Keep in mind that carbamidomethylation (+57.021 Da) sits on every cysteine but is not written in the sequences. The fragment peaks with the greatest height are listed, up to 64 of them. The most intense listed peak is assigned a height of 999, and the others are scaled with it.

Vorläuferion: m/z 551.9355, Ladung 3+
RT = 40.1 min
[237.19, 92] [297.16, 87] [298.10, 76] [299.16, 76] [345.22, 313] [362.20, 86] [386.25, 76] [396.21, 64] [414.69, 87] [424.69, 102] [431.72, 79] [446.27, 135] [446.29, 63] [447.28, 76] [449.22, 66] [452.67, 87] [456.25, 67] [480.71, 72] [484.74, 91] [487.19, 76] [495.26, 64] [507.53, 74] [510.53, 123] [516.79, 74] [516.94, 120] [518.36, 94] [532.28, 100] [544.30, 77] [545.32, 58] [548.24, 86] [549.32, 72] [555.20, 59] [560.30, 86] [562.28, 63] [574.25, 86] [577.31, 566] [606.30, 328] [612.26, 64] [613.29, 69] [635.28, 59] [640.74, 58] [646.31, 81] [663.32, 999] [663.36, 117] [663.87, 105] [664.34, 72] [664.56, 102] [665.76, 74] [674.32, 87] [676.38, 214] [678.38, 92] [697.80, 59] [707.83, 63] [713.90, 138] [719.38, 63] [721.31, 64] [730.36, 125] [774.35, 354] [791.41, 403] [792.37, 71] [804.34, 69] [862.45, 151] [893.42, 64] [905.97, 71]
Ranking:
* KWYVVDAEGCTLGR (99%)
Mods: only the fixed ones; Mass error: -8.1 ppm; Share of listed intensity explained: 50%; Observed mass: 1652.785 Da
Marked peaks:
y3: 345.22
y4: 446.27
y5: 606.30
y6: 663.32
y7: 792.37
b4: 577.31
b5: 676.38
b6: 791.41
b6++: 396.21
b7: 862.45
b7++: 431.72
y7-H2O: 774.35
y9-H2O++: 480.71
a4: 549.32
int. YVV: 362.20

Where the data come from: The protein sample was treated with trypsin for digestion.